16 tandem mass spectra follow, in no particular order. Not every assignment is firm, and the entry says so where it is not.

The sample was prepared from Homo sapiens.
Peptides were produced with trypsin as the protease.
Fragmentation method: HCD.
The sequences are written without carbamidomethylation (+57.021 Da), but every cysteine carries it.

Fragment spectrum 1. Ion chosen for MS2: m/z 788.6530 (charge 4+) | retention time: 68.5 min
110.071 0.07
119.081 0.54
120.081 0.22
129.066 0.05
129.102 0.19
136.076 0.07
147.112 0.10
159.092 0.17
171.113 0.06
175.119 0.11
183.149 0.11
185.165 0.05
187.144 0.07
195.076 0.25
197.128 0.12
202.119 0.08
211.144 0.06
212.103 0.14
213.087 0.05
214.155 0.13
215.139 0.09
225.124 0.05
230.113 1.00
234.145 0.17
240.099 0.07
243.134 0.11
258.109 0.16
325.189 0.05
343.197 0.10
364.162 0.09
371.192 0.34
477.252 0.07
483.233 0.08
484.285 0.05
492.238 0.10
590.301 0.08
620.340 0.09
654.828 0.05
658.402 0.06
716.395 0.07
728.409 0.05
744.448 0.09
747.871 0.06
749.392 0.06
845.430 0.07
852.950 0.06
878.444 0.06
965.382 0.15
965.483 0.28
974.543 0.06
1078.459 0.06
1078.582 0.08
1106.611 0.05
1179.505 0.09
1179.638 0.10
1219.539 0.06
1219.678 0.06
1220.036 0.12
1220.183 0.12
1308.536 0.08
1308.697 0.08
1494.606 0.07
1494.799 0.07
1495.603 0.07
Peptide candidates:
- TQLEQLPEHIKEPIWETLSEEKEESK with an M+1 precursor	90%
Identified fragments: 147.112 (y1) | 234.145 (y2) | 492.238 (y4) | 483.233 (y8^2) | 590.301 (y10^2) | 230.113 (b2) | 343.197 (b3) | 129.102 (y1-18) | 212.103 (b2-18) | 213.087 (b2-17) | 325.189 (b3-18) | 202.119 (a2) | 364.162 (int. PEH) | 371.192 (int. QLE) | 110.071 (imm(H)) | 159.092 (imm(W))

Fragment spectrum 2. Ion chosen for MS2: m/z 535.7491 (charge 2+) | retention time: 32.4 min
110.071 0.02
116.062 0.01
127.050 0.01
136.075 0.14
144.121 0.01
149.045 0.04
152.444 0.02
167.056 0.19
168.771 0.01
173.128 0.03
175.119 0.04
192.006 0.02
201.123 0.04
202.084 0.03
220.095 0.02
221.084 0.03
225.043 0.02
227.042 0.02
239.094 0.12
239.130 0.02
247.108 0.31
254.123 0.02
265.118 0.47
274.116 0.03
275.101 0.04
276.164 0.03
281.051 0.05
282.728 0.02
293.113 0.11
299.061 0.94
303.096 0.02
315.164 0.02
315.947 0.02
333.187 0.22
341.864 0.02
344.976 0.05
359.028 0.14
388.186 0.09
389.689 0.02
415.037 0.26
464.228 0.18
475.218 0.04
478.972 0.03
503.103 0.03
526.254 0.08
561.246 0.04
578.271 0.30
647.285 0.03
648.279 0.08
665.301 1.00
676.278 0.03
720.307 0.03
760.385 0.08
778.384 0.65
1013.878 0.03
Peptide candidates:
- Q(deam)YLSNMGTR	99%
Identified fragments: 175.119 (y1) | 276.164 (y2) | 333.187 (y3) | 464.228 (y4) | 578.271 (y5) | 665.301 (y6) | 778.384 (y7) | 293.113 (b2) | 561.246 (y5-17) | 647.285 (y6-18) | 648.279 (y6-17) | 275.101 (b2-18) | 388.186 (b3-18) | 475.218 (b4-18) | 720.307 (b6-18) | 265.118 (a2) | 173.128 (int. LS-28) | 201.123 (int. LS) | 202.084 (int. SN) | 315.164 (int. LSN) | 136.075 (imm(Y))

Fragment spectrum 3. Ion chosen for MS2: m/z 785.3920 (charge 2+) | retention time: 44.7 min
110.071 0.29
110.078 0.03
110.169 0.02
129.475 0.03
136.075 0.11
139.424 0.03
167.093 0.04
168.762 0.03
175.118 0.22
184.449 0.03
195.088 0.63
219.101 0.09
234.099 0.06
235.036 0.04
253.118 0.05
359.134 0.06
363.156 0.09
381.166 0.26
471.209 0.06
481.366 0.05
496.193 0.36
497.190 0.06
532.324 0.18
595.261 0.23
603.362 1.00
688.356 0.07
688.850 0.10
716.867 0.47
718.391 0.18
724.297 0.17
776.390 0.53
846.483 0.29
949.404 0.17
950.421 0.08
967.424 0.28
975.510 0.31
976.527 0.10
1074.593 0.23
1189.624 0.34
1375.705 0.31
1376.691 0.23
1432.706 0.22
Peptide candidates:
- HGWDVEKDAPLFR	99%
Identified fragments: 175.118 (y1) | 532.324 (y4) | 603.362 (y5) | 718.391 (y6) | 846.483 (y7) | 1074.593 (y9) | 1189.624 (y10) | 1375.705 (y11) | 688.356 (y11^2) | 1432.706 (y12) | 716.867 (y12^2) | 195.088 (b2) | 381.166 (b3) | 496.193 (b4) | 595.261 (b5) | 724.297 (b6) | 967.424 (b8) | 363.156 (b3-18) | 949.404 (b8-18) | 167.093 (a2) | 776.390 (p-18^2) | 359.134 (int. GWD) | 110.071 (imm(H))

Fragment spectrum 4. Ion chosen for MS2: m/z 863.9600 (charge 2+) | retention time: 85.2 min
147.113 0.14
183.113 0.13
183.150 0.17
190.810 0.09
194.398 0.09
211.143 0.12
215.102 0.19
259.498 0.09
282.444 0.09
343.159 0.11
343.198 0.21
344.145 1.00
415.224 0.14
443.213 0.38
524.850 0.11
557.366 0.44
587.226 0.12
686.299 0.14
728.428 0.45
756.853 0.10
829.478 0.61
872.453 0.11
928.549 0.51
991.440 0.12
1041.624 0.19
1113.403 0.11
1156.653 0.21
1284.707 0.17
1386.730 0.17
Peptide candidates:
- VDQ(deam)VQDIVTGNPTVIK	99%
Identified fragments: 147.113 (y1) | 557.366 (y5) | 728.428 (y7) | 829.478 (y8) | 928.549 (y9) | 1041.624 (y10) | 1156.653 (y11) | 1284.707 (y12) | 215.102 (b2) | 344.145 (b3) | 443.213 (b4) | 686.299 (b6) | 343.159 (int. VQD)

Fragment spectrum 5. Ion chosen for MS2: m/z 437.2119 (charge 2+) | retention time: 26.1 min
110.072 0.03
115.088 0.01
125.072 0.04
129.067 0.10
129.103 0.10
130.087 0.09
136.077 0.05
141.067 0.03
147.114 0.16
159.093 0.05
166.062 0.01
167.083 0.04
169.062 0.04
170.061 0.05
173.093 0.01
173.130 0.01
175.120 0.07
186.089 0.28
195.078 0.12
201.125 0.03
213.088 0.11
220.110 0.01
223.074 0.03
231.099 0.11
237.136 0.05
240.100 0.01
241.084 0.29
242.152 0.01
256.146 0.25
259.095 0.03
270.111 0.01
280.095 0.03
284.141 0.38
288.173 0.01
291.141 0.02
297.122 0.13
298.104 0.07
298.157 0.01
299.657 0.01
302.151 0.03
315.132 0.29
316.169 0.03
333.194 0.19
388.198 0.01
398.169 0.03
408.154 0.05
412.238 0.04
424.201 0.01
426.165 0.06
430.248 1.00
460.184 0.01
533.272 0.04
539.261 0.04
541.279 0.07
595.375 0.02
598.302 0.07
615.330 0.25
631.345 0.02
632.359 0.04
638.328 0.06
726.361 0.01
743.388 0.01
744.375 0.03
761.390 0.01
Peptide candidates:
- EQ(deam)GQPWK	99%
Identified fragments: 147.114 (y1) | 333.194 (y2) | 430.248 (y3) | 615.330 (y5) | 744.375 (y6) | 259.095 (b2) | 129.103 (y1-18) | 130.087 (y1-17) | 316.169 (y2-17) | 412.238 (y3-18) | 541.279 (y4-17) | 598.302 (y5-17) | 299.657 (y5-17^2) | 241.084 (b2-18) | 298.104 (b3-18) | 426.165 (b4-18) | 231.099 (a2) | 186.089 (int. GQ) | 256.146 (int. PW-28) | 284.141 (int. PW) | 315.132 (int. Q(deam)GQ) | 159.093 (imm(W))

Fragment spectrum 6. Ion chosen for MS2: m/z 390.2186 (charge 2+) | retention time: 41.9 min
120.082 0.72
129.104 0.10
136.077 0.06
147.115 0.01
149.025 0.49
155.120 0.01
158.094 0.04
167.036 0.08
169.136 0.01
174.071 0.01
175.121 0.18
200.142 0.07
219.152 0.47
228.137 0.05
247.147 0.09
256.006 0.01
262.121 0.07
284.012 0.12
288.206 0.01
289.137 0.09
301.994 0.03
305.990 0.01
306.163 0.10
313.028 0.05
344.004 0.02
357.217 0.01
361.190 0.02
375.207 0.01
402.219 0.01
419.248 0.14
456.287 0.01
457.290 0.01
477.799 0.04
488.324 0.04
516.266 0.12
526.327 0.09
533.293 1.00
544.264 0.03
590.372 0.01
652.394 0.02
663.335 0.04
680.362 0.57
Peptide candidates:
- VFNIMR	99%
Identified fragments: 175.121 (y1) | 306.163 (y2) | 419.248 (y3) | 533.293 (y4) | 680.362 (y5) | 247.147 (b2) | 361.190 (b3) | 158.094 (y1-17) | 289.137 (y2-17) | 402.219 (y3-17) | 516.266 (y4-17) | 663.335 (y5-17) | 219.152 (a2) | 200.142 (int. NI-28) | 228.137 (int. NI) | 262.121 (int. FN) | 375.207 (int. FNI) | 120.082 (imm(F))

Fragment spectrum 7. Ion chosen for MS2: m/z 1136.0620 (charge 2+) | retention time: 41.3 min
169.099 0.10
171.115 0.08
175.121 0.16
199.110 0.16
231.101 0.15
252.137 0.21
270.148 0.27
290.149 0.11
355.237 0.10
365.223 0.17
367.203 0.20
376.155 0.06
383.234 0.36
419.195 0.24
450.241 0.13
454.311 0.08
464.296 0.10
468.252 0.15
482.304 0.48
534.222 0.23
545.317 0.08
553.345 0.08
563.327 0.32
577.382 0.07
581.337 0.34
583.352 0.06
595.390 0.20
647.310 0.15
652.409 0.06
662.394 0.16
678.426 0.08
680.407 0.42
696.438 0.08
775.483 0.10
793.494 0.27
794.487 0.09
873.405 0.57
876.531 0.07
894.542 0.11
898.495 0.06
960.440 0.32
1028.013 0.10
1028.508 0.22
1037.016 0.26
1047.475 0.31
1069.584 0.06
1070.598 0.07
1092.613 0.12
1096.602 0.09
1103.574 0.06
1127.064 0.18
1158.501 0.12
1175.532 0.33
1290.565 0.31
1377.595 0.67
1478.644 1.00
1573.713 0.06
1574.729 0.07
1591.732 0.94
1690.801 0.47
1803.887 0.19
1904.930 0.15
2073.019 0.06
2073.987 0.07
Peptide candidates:
- PTPATLVLTSDQSSPEIDEDR	99%
Identified fragments: 175.121 (y1) | 290.149 (y2) | 419.195 (y3) | 534.222 (y4) | 647.310 (y5) | 873.405 (y7) | 960.440 (y8) | 1047.475 (y9) | 1175.532 (y10) | 1290.565 (y11) | 1377.595 (y12) | 1478.644 (y13) | 1591.732 (y14) | 1690.801 (y15) | 1803.887 (y16) | 1904.930 (y17) | 2073.019 (y19) | 1037.016 (y19^2) | 199.110 (b2) | 367.203 (b4) | 468.252 (b5) | 581.337 (b6) | 680.407 (b7) | 793.494 (b8) | 894.542 (b9) | 1096.602 (b11) | 1158.501 (y10-17) | 1573.713 (y14-18) | 1028.013 (y19-18^2) | 1028.508 (y19-17^2) | 450.241 (b5-18) | 563.327 (b6-18) | 662.394 (b7-18) | 775.483 (b8-18) | 876.531 (b9-18) | 171.115 (a2) | 553.345 (a6) | 652.409 (a7) | 1127.064 (p-18^2) | 169.099 (int. PA) | 252.137 (int. TPA-18) | 270.148 (int. TPA) | 383.234 (int. PATL) | 482.304 (int. PATLV) | 595.390 (int. PATLVL) | 1574.729 (y14-18 isotope)

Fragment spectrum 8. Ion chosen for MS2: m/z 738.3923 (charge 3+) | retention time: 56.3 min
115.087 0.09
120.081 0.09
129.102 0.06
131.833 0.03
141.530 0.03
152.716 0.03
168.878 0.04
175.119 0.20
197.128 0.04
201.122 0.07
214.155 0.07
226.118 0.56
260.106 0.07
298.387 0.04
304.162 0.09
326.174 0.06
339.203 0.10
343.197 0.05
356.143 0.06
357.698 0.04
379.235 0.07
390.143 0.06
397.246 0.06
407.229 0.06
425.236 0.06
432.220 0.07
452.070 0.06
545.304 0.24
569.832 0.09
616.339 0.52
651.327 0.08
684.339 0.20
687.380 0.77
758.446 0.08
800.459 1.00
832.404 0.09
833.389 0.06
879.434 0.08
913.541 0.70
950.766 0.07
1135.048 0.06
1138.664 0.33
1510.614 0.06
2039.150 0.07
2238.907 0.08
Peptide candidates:
- QLTVQMMQNPQILAALQER with an M+1 precursor	90%
Identified fragments: 175.119 (y1) | 304.162 (y2) | 432.220 (y3) | 545.304 (y4) | 616.339 (y5) | 687.380 (y6) | 800.459 (y7) | 913.541 (y8) | 1138.664 (y10) | 569.832 (y10^2) | 343.197 (b3) | 832.404 (b7) | 326.174 (b3-17) | 425.236 (b4-17) | 684.339 (b6-17) | 214.155 (a2) | 201.122 (int. TV) | 226.118 (int. PQ) | 260.106 (int. QM) | 339.203 (int. PQI)

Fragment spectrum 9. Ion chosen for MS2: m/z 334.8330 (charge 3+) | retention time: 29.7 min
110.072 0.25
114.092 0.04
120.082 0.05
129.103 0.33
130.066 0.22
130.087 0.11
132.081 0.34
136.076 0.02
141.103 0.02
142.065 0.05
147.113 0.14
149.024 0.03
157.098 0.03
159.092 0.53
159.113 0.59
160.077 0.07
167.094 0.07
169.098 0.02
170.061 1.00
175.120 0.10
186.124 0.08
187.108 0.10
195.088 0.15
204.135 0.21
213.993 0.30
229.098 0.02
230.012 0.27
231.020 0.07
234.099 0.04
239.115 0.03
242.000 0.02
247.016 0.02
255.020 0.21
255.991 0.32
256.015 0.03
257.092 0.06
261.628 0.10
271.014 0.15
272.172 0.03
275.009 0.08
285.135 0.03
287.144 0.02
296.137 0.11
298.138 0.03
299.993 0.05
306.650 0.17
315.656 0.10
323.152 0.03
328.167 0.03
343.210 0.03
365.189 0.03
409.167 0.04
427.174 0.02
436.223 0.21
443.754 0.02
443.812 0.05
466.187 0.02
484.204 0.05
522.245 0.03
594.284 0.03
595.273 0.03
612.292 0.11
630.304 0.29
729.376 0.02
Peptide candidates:
- WSVGHTMGK	99%
Identified fragments: 147.113 (y1) | 204.135 (y2) | 436.223 (y4) | 287.144 (y5^2) | 630.304 (y6) | 315.656 (y6^2) | 729.376 (y7) | 365.189 (y7^2) | 129.103 (y1-18) | 130.087 (y1-17) | 186.124 (y2-18) | 187.108 (y2-17) | 612.292 (y6-18) | 306.650 (y6-18^2) | 296.137 (int. GHT) | 427.174 (int. GHTM) | 110.072 (imm(H)) | 159.092 (imm(W))

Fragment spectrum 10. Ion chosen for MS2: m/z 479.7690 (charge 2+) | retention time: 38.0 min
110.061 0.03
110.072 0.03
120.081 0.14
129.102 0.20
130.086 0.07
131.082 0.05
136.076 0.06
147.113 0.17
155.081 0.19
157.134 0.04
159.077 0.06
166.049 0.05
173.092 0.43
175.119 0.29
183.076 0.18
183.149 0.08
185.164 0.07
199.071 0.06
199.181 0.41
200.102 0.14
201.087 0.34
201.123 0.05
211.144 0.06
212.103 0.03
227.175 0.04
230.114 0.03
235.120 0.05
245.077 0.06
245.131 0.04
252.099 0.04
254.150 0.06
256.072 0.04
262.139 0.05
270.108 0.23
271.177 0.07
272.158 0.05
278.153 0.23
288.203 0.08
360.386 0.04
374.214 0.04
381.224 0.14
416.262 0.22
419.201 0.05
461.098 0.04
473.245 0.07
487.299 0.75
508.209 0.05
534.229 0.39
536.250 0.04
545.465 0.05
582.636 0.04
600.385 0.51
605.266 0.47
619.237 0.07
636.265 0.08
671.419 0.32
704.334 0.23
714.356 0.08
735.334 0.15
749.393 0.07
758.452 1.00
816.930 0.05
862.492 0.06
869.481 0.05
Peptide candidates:
- AQ(deam)SALAQLR	99%
Identified fragments: 175.119 (y1) | 288.203 (y2) | 416.262 (y3) | 487.299 (y4) | 600.385 (y5) | 671.419 (y6) | 758.452 (y7) | 201.087 (b2) | 271.177 (y2-17) | 869.481 (y8-18) | 183.076 (b2-18) | 270.108 (b3-18) | 173.092 (a2) | 131.082 (int. SA-28) | 159.077 (int. SA) | 200.102 (int. AQ)

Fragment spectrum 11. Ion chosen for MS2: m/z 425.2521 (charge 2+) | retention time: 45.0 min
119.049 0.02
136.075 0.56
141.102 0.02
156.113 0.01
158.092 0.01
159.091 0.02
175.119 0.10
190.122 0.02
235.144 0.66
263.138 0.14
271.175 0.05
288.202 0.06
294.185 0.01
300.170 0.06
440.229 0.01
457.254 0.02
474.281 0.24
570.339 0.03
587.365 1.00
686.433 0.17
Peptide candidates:
- YVLWIR	99%
Identified fragments: 175.119 (y1) | 288.202 (y2) | 474.281 (y3) | 587.365 (y4) | 294.185 (y4^2) | 686.433 (y5) | 263.138 (b2) | 158.092 (y1-17) | 271.175 (y2-17) | 457.254 (y3-17) | 570.339 (y4-17) | 235.144 (a2) | 300.170 (int. LW) | 136.075 (imm(Y)) | 159.091 (imm(W))

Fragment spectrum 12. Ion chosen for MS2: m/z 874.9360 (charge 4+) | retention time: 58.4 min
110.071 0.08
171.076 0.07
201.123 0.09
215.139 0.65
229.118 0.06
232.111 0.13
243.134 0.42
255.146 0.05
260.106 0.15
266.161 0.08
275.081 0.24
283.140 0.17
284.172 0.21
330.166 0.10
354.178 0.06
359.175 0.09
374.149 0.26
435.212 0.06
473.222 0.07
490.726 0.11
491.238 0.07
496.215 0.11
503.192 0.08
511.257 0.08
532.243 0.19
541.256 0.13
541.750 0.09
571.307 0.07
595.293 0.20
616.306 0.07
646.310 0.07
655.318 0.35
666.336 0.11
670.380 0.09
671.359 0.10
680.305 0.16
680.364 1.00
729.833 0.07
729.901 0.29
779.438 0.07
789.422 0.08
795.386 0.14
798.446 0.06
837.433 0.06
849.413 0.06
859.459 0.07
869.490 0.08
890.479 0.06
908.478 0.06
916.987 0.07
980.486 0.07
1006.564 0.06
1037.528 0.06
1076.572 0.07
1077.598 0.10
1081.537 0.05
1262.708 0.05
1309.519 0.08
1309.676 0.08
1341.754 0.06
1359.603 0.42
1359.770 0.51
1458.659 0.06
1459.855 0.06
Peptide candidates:
- IEPSSSHVAEGQTLDLNCVVPGQAHAQVTWHK with an M+1 precursor	55%
- another sequence or form	45%
Identified fragments: 284.172 (y2) | 571.307 (y4) | 670.380 (y5) | 243.134 (b2) | 266.161 (y2-18) | 215.139 (a2) | 110.071 (imm(H))

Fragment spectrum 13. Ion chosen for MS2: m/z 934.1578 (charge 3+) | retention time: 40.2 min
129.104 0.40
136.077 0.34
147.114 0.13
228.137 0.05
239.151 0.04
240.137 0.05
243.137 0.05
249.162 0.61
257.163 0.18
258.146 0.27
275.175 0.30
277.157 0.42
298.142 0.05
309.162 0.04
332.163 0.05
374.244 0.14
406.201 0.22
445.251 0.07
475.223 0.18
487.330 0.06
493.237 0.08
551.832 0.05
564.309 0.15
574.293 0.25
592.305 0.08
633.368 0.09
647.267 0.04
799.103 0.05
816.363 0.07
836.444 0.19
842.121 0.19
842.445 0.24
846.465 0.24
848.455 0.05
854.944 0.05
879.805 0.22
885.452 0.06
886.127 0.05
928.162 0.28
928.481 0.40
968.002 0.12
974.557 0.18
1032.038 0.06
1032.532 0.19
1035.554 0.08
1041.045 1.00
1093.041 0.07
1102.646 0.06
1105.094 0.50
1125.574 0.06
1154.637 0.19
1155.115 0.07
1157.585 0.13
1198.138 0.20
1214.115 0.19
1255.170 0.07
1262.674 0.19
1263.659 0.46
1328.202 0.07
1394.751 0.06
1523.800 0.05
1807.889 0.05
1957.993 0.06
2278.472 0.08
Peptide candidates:
- YLESVKPFANQEEYKKTEEIVQK	99%
Identified fragments: 147.114 (y1) | 275.175 (y2) | 374.244 (y3) | 487.330 (y4) | 846.465 (y7) | 974.557 (y8) | 1102.646 (y9) | 551.832 (y9^2) | 633.368 (y10^2) | 1394.751 (y11) | 1523.800 (y12) | 1041.045 (y17^2) | 1105.094 (y18^2) | 1154.637 (y19^2) | 1198.138 (y20^2) | 1262.674 (y21^2) | 879.805 (y22^3) | 277.157 (b2) | 406.201 (b3) | 493.237 (b4) | 592.305 (b5) | 1035.554 (b9) | 1093.041 (b18^2) | 1157.585 (b19^2) | 1214.115 (b20^2) | 1263.659 (b21^2) | 129.104 (y1-18) | 257.163 (y2-18) | 258.146 (y2-17) | 1032.038 (y17-18^2) | 1032.532 (y17-17^2) | 475.223 (b4-18) | 574.293 (b5-18) | 249.162 (a2) | 564.309 (a5) | 928.162 (p-18^3) | 928.481 (p-17^3) | 228.137 (int. VQ) | 243.137 (int. LE) | 136.077 (imm(Y))

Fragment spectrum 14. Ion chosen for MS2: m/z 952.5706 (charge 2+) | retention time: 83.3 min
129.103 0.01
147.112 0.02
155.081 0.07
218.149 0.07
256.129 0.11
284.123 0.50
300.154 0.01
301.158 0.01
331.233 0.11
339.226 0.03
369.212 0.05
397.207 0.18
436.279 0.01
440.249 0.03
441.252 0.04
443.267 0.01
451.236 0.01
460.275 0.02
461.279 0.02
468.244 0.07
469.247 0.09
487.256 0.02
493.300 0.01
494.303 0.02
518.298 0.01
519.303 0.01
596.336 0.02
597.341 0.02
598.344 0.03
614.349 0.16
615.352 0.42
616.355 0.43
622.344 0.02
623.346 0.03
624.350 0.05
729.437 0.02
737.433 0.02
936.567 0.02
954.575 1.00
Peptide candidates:
- (carb)-LVLIDKLLPKMKAGGHK	60%
- another sequence or form	40%
Identified fragments: 147.112 (y1) | 469.247 (y5) | 597.341 (y6) | 129.103 (a1)

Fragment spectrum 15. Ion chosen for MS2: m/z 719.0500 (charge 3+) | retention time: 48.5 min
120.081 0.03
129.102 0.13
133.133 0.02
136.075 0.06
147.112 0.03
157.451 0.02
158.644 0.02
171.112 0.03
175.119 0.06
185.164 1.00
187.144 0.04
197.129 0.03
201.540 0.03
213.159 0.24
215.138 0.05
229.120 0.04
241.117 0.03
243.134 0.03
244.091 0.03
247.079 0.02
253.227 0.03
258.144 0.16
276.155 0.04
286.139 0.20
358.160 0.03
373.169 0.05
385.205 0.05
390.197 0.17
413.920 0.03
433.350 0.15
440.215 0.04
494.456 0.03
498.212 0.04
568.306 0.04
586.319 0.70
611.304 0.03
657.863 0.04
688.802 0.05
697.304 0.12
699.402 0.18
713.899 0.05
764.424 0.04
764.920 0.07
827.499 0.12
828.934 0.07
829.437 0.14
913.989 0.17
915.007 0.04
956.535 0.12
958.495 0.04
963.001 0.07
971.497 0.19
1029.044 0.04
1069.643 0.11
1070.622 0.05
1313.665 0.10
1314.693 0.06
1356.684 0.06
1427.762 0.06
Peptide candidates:
- VIDGLETLDELEKLPVNEK with an M+1 precursor	90%
Identified fragments: 147.112 (y1) | 276.155 (y2) | 390.197 (y3) | 586.319 (y5) | 699.402 (y6) | 827.499 (y7) | 956.535 (y8) | 713.899 (y12^2) | 764.424 (y13^2) | 828.934 (y14^2) | 913.989 (y16^2) | 971.497 (y17^2) | 213.159 (b2) | 385.205 (b4) | 129.102 (y1-18) | 258.144 (y2-18) | 373.169 (y3-17) | 568.306 (y5-18) | 963.001 (y17-17^2) | 185.164 (a2) | 171.112 (int. GL) | 187.144 (int. TL-28) | 197.129 (int. PV) | 215.138 (int. TL) | 229.120 (int. ID) | 243.134 (int. LE) | 244.091 (int. NE) | 286.139 (int. IDG) | 358.160 (int. LDE) | 440.215 (int. PVNE) | 764.920 (y13^2 isotope) | 829.437 (y14^2 isotope)

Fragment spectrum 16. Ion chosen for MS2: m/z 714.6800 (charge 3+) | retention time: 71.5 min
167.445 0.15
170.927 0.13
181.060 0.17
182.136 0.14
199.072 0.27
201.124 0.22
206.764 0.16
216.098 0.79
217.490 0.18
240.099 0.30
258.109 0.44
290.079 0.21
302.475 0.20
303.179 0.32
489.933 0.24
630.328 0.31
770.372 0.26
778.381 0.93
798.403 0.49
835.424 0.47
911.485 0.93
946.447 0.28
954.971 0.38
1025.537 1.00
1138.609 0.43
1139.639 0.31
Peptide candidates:
- SQQEICEQLNINHMIQR with an M+1 precursor	75%
- SQQ(deam)EICEQLNINHMIQR	15%
Either deamidation, or the instrument picked a heavier isotope.
Identified fragments, taking the likeliest candidate: 303.179 (y2) | 798.403 (y6) | 911.485 (y7) | 1025.537 (y8) | 1138.609 (y9) | 778.381 (y12^2) | 216.098 (b2) | 954.971 (y15-17^2) | 199.072 (b2-17) | 240.099 (int. QE-18) | 258.109 (int. QE) | 290.079 (int. CE)